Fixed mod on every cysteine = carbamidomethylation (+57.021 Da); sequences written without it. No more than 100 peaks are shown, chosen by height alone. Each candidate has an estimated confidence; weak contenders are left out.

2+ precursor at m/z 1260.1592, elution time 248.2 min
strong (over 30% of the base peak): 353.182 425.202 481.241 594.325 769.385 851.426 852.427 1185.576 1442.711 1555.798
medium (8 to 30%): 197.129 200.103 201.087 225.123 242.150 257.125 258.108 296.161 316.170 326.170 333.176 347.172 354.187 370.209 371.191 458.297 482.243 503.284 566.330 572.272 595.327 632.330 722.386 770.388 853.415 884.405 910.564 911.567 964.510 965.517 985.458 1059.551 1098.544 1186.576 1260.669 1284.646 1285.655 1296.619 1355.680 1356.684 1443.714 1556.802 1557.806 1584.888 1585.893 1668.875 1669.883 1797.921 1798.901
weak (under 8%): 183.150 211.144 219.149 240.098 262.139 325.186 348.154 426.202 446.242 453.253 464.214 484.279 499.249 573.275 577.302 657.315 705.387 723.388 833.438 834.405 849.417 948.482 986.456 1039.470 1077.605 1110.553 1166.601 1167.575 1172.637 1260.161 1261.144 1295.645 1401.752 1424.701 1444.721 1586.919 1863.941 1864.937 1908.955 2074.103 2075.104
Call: [Gln->pyro-Glu]-QLQQLQELLSAVSLTDHEGLADK (very strong, 99%)
Intensity explained: 73%
Bonds covered: 19 of 22
From protein: Autophagy-related protein 2 homolog A (ATG2A, Q2TAZ0)
Observed mass: 2518.304 Da
Residues the ladder does not order: Q1-L2, G19-L20, D22-K23
Fragment matches: 481.241 [b4+], 851.426 [b7+], 594.325 [b5+], 353.182 [b3+], 1185.576 [y11+], 1442.711 [y14+], 852.427 [b7+ iso1], 769.385 [y7+], 1555.798 [y15+], 1443.714 [y14+ iso1], 370.209 [internal LQQ], 964.510 [b8+], 1556.802 [y15+ iso1], 1284.646 [y12+], 1355.680 [y13+], 595.327 [b5+ iso1], 1260.669 [prec++ iso1], 1186.576 [y11+ iso1], 257.125 [internal QQ], 1668.875 [y16+], 985.458 [y9+], 371.191 [internal LQE], 482.243 [b4+ iso1], 722.386 [b6+], 1669.883 [y16+ iso1], 1285.655 [y12+ iso1], 1797.921 [y17+], 1356.684 [y13+ iso1], 503.284 [y5+], 566.330 [a5+], 197.129 [a2+], 1098.544 [y10+], 242.150 [internal LQ], 770.388 [y7+ iso1], 884.405 [y8+], 1557.806 [y15+ iso2], 632.330 [y6+], 333.176 [y3+], 258.108 [internal QE], 225.123 [b2+], 965.517 [b8+ iso1], 354.187 [b3+ iso1], 834.405 [b7-NH3+], 240.098 [internal QE-H2O], 262.139 [y2+], 723.388 [b6+ iso1], 1260.161 [prec++], 1908.955 [y18-NH3+], 325.186 [a3+], 1444.721 [y14+ iso2], 986.456 [y9+ iso1], 577.302 [b5-NH3+], 464.214 [b4-NH3+], 1167.575 [y11-H2O+], 484.279 [internal LQEL], 499.249 [internal QLQE], 1424.701 [y14-H2O+]

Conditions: The material is from Homo sapiens. Recorded for this sample: material: cell line; strain: OVCAR5. Protein digestion was performed with trypsin. The fragmentation method was HCD.